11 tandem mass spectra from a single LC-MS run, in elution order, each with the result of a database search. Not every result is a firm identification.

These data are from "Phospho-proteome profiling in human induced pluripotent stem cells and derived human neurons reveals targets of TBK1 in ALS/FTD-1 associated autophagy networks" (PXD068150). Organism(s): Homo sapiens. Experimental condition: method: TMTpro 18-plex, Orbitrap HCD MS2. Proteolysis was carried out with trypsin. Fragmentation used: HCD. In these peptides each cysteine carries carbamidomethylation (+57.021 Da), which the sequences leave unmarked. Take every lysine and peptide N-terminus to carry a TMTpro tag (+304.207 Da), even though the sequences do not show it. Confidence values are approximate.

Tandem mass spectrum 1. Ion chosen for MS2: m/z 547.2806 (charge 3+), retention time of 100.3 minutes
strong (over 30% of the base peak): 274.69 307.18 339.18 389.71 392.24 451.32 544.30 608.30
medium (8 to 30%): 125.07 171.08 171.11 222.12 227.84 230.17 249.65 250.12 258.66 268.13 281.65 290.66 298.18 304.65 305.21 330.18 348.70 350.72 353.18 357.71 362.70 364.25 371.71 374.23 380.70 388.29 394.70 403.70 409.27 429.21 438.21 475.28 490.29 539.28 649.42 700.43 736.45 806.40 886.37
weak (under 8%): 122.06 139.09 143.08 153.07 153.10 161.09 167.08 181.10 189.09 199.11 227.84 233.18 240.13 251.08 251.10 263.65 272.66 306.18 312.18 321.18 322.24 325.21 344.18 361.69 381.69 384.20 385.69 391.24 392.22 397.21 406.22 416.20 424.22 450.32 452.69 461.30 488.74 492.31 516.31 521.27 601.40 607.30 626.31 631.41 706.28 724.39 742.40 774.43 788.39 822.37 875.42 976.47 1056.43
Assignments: 451.32 is y(1) +K; 274.69 is y(2)++ +P; 649.42 is y(3) +T; 325.21 is y(3)++; 736.45 is y(4) +S; 392.24 is b(1) +S; 539.28 is b(2) +M(ox); 706.28 is b(3) +S(ph); 631.41 is y(3)-H2O; 475.28 is b(2)-CH4SO; 521.27 is b(2)-H2O; 608.30 is b(3)-H3PO4; 806.40 is b(5)-H3PO4; 886.37 is b(5)-H2O; 364.25 is a(1); 305.21 is whole tag
Proposed peptide: SM(ox)S(ph)PTSTPK
Confidence: 0.99

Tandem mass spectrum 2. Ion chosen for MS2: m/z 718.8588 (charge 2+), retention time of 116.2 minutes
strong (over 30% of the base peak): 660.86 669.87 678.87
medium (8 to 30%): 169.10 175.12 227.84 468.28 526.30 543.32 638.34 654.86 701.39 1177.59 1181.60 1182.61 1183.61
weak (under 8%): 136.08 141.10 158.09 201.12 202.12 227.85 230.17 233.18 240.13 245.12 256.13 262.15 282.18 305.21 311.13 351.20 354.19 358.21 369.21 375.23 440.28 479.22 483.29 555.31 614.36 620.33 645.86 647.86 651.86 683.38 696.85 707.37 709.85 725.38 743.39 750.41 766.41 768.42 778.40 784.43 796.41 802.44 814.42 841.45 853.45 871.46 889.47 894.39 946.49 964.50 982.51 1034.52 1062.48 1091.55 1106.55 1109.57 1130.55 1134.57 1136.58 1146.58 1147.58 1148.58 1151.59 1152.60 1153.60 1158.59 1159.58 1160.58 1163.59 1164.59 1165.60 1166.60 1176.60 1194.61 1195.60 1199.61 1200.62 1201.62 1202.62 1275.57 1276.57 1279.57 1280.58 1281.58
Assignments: 175.12 is y(1) +R; 262.15 is y(2) +S; 375.23 is y(3) +I; 543.32 is y(5) +PA; 614.36 is y(6) +A; 701.39 is y(7) +S; 351.20 is y(7)++; 468.28 is b(1) +Y; 555.31 is b(2) +S; 894.39 is b(5) +T(ph)SA; 1062.48 is b(7) +PA; 158.09 is y(1)-NH3; 245.12 is y(2)-NH3; 358.21 is y(3)-NH3; 526.30 is y(5)-NH3; 683.38 is y(7)-H2O; 784.43 is y(8)-H3PO4; 871.46 is y(9)-H3PO4; 638.34 is b(3)-H3PO4; 725.38 is b(4)-H3PO4; 796.41 is b(5)-H3PO4; 964.50 is b(7)-H3PO4; 440.28 is a(1); 669.87 is parent-H3PO4++; 709.85 is parent-H2O++; 141.10 is internal AP-CO; 169.10 is internal AP; 201.12 is internal IS; 240.13 is internal APA; 256.13 is internal SAP; 282.18 is internal PAI; 369.21 is internal PAIS; 136.08 is imm(Y); 305.21 is whole tag
Proposed peptide: YST(ph)SAPAISR
Confidence: 0.90

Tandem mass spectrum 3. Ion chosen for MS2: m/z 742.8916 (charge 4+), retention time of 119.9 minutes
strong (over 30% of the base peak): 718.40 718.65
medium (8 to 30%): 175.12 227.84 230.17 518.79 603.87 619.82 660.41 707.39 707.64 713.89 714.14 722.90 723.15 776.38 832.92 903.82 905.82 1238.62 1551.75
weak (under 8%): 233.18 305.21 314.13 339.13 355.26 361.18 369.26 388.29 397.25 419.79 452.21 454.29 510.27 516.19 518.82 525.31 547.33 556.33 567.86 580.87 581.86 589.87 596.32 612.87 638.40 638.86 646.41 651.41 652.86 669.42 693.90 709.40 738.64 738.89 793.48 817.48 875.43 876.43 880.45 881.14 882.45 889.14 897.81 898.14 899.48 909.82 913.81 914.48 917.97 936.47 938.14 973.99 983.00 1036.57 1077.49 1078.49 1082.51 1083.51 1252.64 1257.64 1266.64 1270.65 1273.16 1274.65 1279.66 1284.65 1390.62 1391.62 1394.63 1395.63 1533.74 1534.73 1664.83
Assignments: 175.12 is y(1) +R; 361.18 is y(3) +GE; 793.48 is y(4) +K; 397.25 is y(4)++; 1036.57 is y(6) +NE; 518.79 is y(6)++; 1238.62 is y(8) +SD; 619.82 is y(8)++; 1551.75 is y(11) +PTD; 776.38 is y(11)++; 1664.83 is y(12) +I; 832.92 is y(12)++; 917.97 is y(14)++ +GI; 369.26 is b(1)++ +K; 419.79 is b(2)++ +T; 596.32 is b(5)++ +S(ph)EG; 652.86 is b(6)++ +I; 709.40 is b(7)++ +I; 889.14 is b(16)+++; 510.27 is y(6)-NH3++; 1533.74 is y(11)-H2O; 1534.73 is y(11)-NH3; 973.99 is y(15)-NH3++; 454.29 is b(3)-H3PO4++; 518.82 is b(4)-H3PO4++; 547.33 is b(5)-H3PO4++; 603.87 is b(6)-H3PO4++; 660.41 is b(7)-H3PO4++; 718.40 is parent-H3PO4++++; 738.64 is parent-NH3++++; 314.13 is internal PTD; 516.19 is internal PTDSD; 305.21 is whole tag; 718.65 is parent-H3PO4++++ isotope; 738.89 is parent-NH3++++ isotope
Proposed peptide: KTS(ph)EGIIPTDSDNEKGER
Confidence: 0.90
Could also be: KT(ph)SEGIIPTDSDNEKGER 0.10
Localization is not certain.

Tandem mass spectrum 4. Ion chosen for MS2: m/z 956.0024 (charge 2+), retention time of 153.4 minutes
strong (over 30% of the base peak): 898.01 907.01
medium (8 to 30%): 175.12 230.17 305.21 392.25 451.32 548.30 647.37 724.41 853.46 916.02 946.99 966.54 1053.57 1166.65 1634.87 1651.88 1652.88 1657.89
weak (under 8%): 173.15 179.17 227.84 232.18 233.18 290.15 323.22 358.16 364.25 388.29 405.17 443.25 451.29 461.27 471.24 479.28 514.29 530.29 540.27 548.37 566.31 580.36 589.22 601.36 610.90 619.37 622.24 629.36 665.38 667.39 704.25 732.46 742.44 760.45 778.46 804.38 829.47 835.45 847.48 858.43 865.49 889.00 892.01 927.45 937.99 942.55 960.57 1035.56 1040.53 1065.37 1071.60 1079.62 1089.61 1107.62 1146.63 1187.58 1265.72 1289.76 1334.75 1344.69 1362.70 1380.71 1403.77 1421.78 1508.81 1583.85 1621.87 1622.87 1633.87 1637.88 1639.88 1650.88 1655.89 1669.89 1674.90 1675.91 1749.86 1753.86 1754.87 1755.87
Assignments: 451.32 is y(1) +K; 580.36 is y(2) +E; 667.39 is y(3) +S; 724.41 is y(4) +G; 853.46 is y(5) +E; 966.54 is y(6) +L; 1053.57 is y(7) +S; 1166.65 is y(8) +L; 1265.72 is y(9) +V; 392.25 is b(1) +S; 479.28 is b(2) +S; 858.43 is b(5) +S(ph)VL; 1187.58 is b(8) +SLE; 835.45 is y(5)-H2O; 1035.56 is y(7)-H2O; 1334.75 is y(10)-H3PO4; 1421.78 is y(11)-H3PO4; 461.27 is b(2)-H2O; 548.30 is b(3)-H3PO4; 647.37 is b(4)-H3PO4; 760.45 is b(5)-H3PO4; 847.48 is b(6)-H3PO4; 927.45 is b(6)-H2O; 960.57 is b(7)-H3PO4; 1040.53 is b(7)-H2O; 1089.61 is b(8)-H3PO4; 1146.63 is b(9)-H3PO4; 1362.70 is b(11)-H3PO4; 364.25 is a(1); 451.29 is a(2); 907.01 is parent-H3PO4++; 946.99 is parent-H2O++; 443.25 is internal LSLE; 305.21 is whole tag
Proposed peptide: SSS(ph)VLSLEGSEK
Confidence: 0.99

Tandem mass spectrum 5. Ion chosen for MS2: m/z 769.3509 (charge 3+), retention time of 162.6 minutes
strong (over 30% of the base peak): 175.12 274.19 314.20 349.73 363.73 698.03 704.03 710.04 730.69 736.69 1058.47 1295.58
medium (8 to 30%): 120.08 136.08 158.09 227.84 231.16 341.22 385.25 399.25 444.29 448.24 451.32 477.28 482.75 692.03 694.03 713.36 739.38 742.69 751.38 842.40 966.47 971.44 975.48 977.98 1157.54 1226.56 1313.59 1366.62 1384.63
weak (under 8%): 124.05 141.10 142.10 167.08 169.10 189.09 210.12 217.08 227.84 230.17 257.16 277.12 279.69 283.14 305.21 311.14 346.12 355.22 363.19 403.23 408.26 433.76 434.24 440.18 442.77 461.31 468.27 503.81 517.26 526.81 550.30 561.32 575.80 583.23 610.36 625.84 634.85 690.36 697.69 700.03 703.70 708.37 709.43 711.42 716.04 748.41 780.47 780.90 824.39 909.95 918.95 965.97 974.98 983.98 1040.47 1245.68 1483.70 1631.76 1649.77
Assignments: 175.12 is y(1) +R; 274.19 is y(2) +V; 403.23 is y(3) +E; 550.30 is y(4) +F; 713.36 is y(5) +Y; 842.40 is y(6) +E; 971.44 is y(7) +E; 1058.47 is y(8) +S; 1157.54 is y(9) +V; 461.31 is b(1) +R; 231.16 is b(1)++; 279.69 is b(2)++ +P; 363.19 is b(3)++ +S(ph); 448.24 is b(5)++ +VA; 158.09 is y(1)-NH3; 257.16 is y(2)-NH3; 824.39 is y(6)-H2O; 1040.47 is y(8)-H2O; 1226.56 is y(10)-H3PO4; 1313.59 is y(11)-H3PO4; 1384.63 is y(12)-H3PO4; 1483.70 is y(13)-H3PO4; 314.20 is b(3)-H3PO4++; 363.73 is b(4)-H3PO4++; 399.25 is b(5)-H3PO4++; 442.77 is b(6)-H3PO4++; 482.75 is b(6)-H2O++; 575.80 is b(8)-H3PO4++; 736.69 is parent-H3PO4+++; 346.12 is internal SEE; 440.18 is internal EYF; 120.08 is imm(F); 136.08 is imm(Y); 305.21 is whole tag
Proposed peptide: RPS(ph)VASS(ph)VSEEYFEVR
Confidence: 0.90
Could also be: RPS(ph)VAS(ph)SVSEEYFEVR 0.10
Localization is not certain.

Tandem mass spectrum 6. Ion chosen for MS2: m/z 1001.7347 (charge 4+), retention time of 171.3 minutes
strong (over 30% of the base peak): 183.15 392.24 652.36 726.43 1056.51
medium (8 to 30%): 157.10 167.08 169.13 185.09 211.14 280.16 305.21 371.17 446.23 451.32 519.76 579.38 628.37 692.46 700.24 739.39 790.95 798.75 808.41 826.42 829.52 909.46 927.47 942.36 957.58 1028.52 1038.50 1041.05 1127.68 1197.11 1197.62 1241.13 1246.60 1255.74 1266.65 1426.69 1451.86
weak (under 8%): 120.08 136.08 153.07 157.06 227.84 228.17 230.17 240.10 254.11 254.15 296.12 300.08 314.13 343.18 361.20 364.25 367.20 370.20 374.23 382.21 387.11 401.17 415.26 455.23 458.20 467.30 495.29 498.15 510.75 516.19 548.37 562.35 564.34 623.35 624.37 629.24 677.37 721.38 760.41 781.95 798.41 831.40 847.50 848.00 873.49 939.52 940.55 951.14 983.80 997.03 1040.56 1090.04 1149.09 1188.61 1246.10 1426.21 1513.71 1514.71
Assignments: 451.32 is y(1) +K; 579.38 is y(2) +Q; 692.46 is y(3) +L; 829.52 is y(4) +H; 415.26 is y(4)++; 957.58 is y(5) +Q; 1127.68 is y(7) +GI; 564.34 is y(7)++; 1255.74 is y(9) +GA; 628.37 is y(9)++; 1451.86 is y(11) +PV; 726.43 is y(11)++; 790.95 is y(12)++ +E; 847.50 is y(13)++ +L; 1246.10 is y(20)++; 392.24 is b(1) +S; 652.36 is b(3) +PY; 739.39 is b(4) +S; 826.42 is b(5) +S; 927.47 is b(6) +T; 1056.51 is b(7) +E; 1266.65 is b(9) +PL; 1426.69 is b(10) +C; 1513.71 is b(11) +S; 562.35 is y(2)-NH3; 940.55 is y(5)-NH3; 781.95 is y(12)-H2O++; 939.52 is y(15)-H3PO4++; 997.03 is y(16)-H3PO4++; 1040.56 is y(17)-H3PO4++; 1197.11 is y(20)-H3PO4++; 721.38 is b(4)-H2O; 808.41 is b(5)-H2O; 909.46 is b(6)-H2O; 1038.50 is b(7)-H2O; 364.25 is a(1); 624.37 is a(3); 1028.52 is a(7); 157.10 is internal VG; 167.08 is internal SP-H2O; 183.15 is internal PL-CO; 185.09 is internal SP; 211.14 is internal PL; 254.15 is internal PVG; 296.12 is internal PSE-H2O; 314.13 is internal PSE; 371.17 is internal PLC; 382.21 is internal PVGAG; 401.17 is internal SPSE; 458.20 is internal PLCS; 495.29 is internal PVGAGI; 516.19 is internal PSESD; 136.08 is imm(Y); 305.21 is whole tag; 848.00 is y(13)++ isotope; 1041.05 is y(17)-H3PO4++ isotope; 1197.62 is y(20)-H3PO4++ isotope; 1246.60 is y(20)++ isotope; 1514.71 is b(11) isotope
Proposed peptide: SPYSSTEPLCSPSESDS(ph)DLEPVGAGIQHLQK
Confidence: 0.90
Could also be: SPYSSTEPLCSPSES(ph)DSDLEPVGAGIQHLQK 0.05
Localization is not certain.

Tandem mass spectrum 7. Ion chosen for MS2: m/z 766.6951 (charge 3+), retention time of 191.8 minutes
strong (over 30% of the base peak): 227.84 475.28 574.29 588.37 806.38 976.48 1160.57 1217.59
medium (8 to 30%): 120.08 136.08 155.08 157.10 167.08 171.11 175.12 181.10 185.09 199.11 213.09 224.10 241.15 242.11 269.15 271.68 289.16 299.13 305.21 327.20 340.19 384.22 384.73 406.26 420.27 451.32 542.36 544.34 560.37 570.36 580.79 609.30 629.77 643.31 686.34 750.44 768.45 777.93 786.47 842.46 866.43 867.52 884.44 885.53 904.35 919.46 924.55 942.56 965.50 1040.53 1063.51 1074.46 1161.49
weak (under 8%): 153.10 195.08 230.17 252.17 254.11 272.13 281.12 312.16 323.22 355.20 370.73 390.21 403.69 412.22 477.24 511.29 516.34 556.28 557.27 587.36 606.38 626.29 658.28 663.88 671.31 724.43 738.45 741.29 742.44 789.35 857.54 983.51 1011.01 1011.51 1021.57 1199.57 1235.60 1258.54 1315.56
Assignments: 175.12 is y(1) +R; 289.16 is y(2) +N; 390.21 is y(3) +T; 477.24 is y(4) +S; 574.29 is y(5) +P; 741.29 is y(6) +S(ph); 904.35 is y(7) +Y; 1074.46 is y(9) +GL; 1161.49 is y(10) +S; 1258.54 is y(11) +P; 629.77 is y(11)++; 1315.56 is y(12) +G; 658.28 is y(12)++; 406.26 is b(1) +T; 686.34 is b(3) +S(ph)L; 884.44 is b(5) +PT; 983.51 is b(6) +V; 1040.53 is b(7) +G; 272.13 is y(2)-NH3; 556.28 is y(5)-H2O; 557.27 is y(5)-NH3; 643.31 is y(6)-H3PO4; 806.38 is y(7)-H3PO4; 403.69 is y(7)-H3PO4++; 919.46 is y(8)-H3PO4; 976.48 is y(9)-H3PO4; 1063.51 is y(10)-H3PO4; 1160.57 is y(11)-H3PO4; 580.79 is y(11)-H3PO4++; 1217.59 is y(12)-H3PO4; 609.30 is y(12)-H3PO4++; 475.28 is b(2)-H3PO4; 588.37 is b(3)-H3PO4; 786.47 is b(5)-H3PO4; 866.43 is b(5)-H2O; 885.53 is b(6)-H3PO4; 965.50 is b(6)-H2O; 942.56 is b(7)-H3PO4; 155.08 is internal GP; 157.10 is internal VG; 167.08 is internal PS-H2O; 171.11 is internal GL; 181.10 is internal PT-H2O; 185.09 is internal PS; 199.11 is internal PT; 224.10 is internal GPS-H2O; 242.11 is internal GPS; 299.13 is internal GPSG; 355.20 is internal PTVG; 136.08 is imm(Y); 305.21 is whole tag
Proposed peptide: TS(ph)LPTVGPSGLYS(ph)PSTNR
Confidence: 0.98

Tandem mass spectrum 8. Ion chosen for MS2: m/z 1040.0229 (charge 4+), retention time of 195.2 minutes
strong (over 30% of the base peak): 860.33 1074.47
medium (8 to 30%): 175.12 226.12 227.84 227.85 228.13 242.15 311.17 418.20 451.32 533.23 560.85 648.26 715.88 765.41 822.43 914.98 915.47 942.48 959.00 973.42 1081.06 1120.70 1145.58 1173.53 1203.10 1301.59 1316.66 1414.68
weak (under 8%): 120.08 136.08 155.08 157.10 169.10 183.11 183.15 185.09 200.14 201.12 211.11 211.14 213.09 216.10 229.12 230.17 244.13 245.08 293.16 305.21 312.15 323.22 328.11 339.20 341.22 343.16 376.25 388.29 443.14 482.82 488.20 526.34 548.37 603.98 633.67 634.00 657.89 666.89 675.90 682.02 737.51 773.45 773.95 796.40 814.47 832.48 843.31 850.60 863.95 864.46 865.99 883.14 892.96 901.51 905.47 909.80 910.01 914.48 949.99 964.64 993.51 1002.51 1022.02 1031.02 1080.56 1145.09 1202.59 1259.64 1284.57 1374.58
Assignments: 175.12 is y(1) +R; 418.20 is y(3) +NE; 533.23 is y(4) +D; 648.26 is y(5) +D; 860.33 is y(7) +PD; 973.42 is y(8) +I; 1074.47 is y(9) +T; 1173.53 is y(10) +V; 1301.59 is y(11) +Q; 1414.68 is y(12) +I; 737.51 is b(1) +K; 850.60 is b(2) +I; 964.64 is b(3) +N; 482.82 is b(3)++; 526.34 is b(4)++ +S; 843.31 is y(7)-NH3; 1284.57 is y(11)-NH3; 1120.70 is b(5)-H3PO4; 560.85 is b(5)-H3PO4++; 863.95 is b(10)-NH3++; 914.48 is b(11)-NH3++; 949.99 is b(12)-NH3++; 993.51 is b(13)-NH3++; 1022.02 is b(14)-NH3++; 157.10 is internal GV; 183.11 is internal VT-H2O; 183.15 is internal IP-CO; 185.09 is internal PD-CO; 200.14 is internal IN-CO; 201.12 is internal VT; 211.11 is internal VE-H2O; 211.14 is internal IP; 213.09 is internal PD; 216.10 is internal NT; 226.12 is internal SGV-H2O; 228.13 is internal IN; 229.12 is internal VE; 242.15 is internal IQ; 244.13 is internal SGV; 245.08 is internal ED; 311.17 is internal PNV; 328.11 is internal PDD; 341.22 is internal LNI; 343.16 is internal DLN; 443.14 is internal PDDD; 305.21 is whole tag; 864.46 is b(10)-NH3++ isotope; 914.98 is b(11)-NH3++ isotope
Proposed peptide: KINSS(ph)PNVNTTASGVEDLNIIQVTIPDDDNER
Confidence: 0.70
Could also be: KINSSPNVNTTAS(ph)GVEDLNIIQVTIPDDDNER 0.05; KINS(ph)SPNVNTTASGVEDLNIIQVTIPDDDNER 0.05
Localization is not certain.

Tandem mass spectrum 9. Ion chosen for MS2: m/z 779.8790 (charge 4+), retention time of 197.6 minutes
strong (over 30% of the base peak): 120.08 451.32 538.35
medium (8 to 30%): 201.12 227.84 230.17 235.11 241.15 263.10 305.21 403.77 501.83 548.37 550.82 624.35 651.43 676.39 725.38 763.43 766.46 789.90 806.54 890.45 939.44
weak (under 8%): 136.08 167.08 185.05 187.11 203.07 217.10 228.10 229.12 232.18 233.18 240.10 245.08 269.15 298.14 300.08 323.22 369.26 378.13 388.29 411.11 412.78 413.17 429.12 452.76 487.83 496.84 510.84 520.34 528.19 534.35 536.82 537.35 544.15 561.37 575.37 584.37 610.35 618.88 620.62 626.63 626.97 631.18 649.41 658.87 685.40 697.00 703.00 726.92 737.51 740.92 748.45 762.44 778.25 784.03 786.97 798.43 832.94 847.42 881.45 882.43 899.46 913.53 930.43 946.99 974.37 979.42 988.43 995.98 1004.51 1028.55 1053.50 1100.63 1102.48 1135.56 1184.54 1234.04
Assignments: 451.32 is y(1) +K; 538.35 is y(2) +S; 651.43 is y(3) +I; 766.46 is y(4) +D; 913.53 is y(5) +F; 1028.55 is y(6) +D; 737.51 is b(1) +K; 369.26 is b(1)++; 452.76 is b(2)++ +S(ph); 1100.63 is b(4) +PV; 550.82 is b(4)++; 624.35 is b(5)++ +F; 725.38 is b(7)++ +SD; 789.90 is b(8)++ +E; 847.42 is b(9)++ +D; 988.43 is b(11)++ +S(ph)D; 1102.48 is b(13)++ +LD; 520.34 is y(2)-H2O; 748.45 is y(4)-H2O; 806.54 is b(2)-H3PO4; 403.77 is b(2)-H3PO4++; 501.83 is b(4)-H3PO4++; 575.37 is b(5)-H3PO4++; 618.88 is b(6)-H3PO4++; 658.87 is b(6)-H2O++; 676.39 is b(7)-H3PO4++; 740.92 is b(8)-H3PO4++; 798.43 is b(9)-H3PO4++; 939.44 is b(11)-H3PO4++; 979.42 is b(11)-H2O++; 995.98 is b(12)-H3PO4++; 1053.50 is b(13)-H3PO4++; 1184.54 is b(15)-H3PO4++; 185.05 is internal SD-H2O; 201.12 is internal IS; 203.07 is internal SD; 217.10 is internal FS-H2O; 229.12 is internal DL; 235.11 is internal FS; 245.08 is internal DE; 263.10 is internal DF; 378.13 is internal DFD; 120.08 is imm(F); 305.21 is whole tag
Proposed peptide: KS(ph)PVFSDEDS(ph)DLDFDISK
Confidence: 0.99

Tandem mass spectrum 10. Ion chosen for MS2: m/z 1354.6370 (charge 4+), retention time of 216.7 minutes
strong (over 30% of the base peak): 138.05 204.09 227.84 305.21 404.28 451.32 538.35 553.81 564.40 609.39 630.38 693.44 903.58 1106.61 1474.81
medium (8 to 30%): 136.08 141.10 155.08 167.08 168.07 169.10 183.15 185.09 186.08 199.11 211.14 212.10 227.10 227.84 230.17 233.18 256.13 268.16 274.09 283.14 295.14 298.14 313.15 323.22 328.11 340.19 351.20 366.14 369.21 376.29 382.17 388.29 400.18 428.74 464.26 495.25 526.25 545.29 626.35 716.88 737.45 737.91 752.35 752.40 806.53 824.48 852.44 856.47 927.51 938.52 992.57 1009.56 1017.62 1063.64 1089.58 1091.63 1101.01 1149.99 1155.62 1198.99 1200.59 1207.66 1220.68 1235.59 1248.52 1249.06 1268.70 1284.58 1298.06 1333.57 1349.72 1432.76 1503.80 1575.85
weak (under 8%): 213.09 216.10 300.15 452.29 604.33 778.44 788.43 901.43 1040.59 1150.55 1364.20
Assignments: 451.32 is y(1) +K; 564.40 is y(2) +I; 693.44 is y(3) +E; 806.53 is y(4) +L; 903.58 is y(5) +P; 452.29 is y(5)++; 1017.62 is y(6) +N; 404.28 is b(1) +V; 630.38 is b(3) +PE; 856.47 is b(5) +PE; 927.51 is b(6) +A; 1040.59 is b(7) +L; 1155.62 is b(8) +D; 1268.70 is b(9) +L; 376.29 is a(1); 298.14 is internal PEA; 300.15 is internal ALD; 328.11 is internal PDD; 340.19 is internal PLE; 526.25 is internal PEALD; 305.21 is whole tag
Proposed peptide: VPEPEALDLPDDLNLDS(ph)EDKNGGEDTDNEEGEEENPLEIK
Confidence: 0.60
Could also be: VPEPEALDLPDDLNLDSEDKNGGEDT(ph)DNEEGEEENPLEIK 0.30
Localization is not certain.

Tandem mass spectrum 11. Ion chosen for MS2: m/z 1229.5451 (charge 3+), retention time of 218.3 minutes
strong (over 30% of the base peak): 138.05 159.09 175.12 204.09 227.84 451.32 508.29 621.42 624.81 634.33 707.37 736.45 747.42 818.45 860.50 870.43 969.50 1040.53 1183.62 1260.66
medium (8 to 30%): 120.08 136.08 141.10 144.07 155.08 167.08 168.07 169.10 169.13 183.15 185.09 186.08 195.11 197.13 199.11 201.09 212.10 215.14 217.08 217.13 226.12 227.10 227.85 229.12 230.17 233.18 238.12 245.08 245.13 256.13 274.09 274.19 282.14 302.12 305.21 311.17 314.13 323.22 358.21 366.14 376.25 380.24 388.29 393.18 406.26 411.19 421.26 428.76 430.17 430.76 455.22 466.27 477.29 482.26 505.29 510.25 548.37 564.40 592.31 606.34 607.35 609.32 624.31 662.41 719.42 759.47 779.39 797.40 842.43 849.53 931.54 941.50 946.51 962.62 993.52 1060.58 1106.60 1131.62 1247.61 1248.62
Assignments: 175.12 is y(1) +R; 274.19 is y(2) +V; 421.26 is y(3) +F; 508.29 is y(4) +S; 607.35 is y(5) +V; 818.45 is y(7) +PN; 946.51 is y(8) +Q; 1247.61 is y(11) +PGM(ox); 624.31 is y(11)++; 406.26 is b(1) +T; 707.37 is b(3) +WD; 870.43 is b(4) +Y; 969.50 is b(5) +V; 1040.53 is b(6) +A; 1183.62 is y(11)-CH4SO; 592.31 is y(11)-CH4SO++; 842.43 is a(4); 941.50 is a(5); 302.12 is internal PGM(ox); 311.17 is internal PNV; 358.21 is internal PFL; 430.17 is internal PGM(ox)Q; 120.08 is imm(F); 136.08 is imm(Y); 159.09 is imm(W); 305.21 is whole tag; 624.81 is y(11)++ isotope; 1248.62 is y(11) isotope
Proposed peptide: TWDYVAPFLES(ph)EDEEDEPGM(ox)QPNVSFVR
Confidence: 0.90